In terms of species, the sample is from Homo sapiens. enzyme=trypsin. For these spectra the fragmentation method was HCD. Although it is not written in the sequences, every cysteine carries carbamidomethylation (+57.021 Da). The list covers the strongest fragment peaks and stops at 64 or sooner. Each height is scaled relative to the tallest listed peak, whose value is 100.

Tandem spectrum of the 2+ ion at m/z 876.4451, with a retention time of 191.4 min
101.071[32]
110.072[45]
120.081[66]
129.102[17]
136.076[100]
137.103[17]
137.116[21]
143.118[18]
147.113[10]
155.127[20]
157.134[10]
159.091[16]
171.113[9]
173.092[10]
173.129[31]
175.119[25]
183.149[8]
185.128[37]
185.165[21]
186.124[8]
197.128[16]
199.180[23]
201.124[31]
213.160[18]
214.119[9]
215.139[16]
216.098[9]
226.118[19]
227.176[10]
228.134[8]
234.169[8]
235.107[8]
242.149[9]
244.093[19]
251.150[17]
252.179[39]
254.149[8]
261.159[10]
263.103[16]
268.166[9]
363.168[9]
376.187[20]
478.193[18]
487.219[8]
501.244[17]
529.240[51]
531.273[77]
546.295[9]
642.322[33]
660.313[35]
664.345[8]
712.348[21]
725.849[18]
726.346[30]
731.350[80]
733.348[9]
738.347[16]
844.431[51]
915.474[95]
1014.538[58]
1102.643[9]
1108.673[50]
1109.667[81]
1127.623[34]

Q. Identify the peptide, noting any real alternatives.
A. YAQDFLVAIAEPVCR (0.99)

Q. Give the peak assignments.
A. immonium Q = 101.071, immonium F = 120.081, immonium Y = 136.076, int VA-CO = 143.118, int AI-CO = 157.134, int VA = 171.113, y1 = 175.119, int AI = 185.128, int LV-CO = 185.165, int PV = 197.128, int LV = 213.160, int QD-CO = 216.098, b2 = 235.107, int QD = 244.093, int FL = 261.159, int DF = 263.103, b3 = 363.168, int DFL = 376.187, b4 = 478.193, y4 = 531.273, y5 = 660.313, y6 = 731.350, b6 = 738.347, y7 = 844.431, y8 = 915.474, y9 = 1014.538, y10 = 1127.623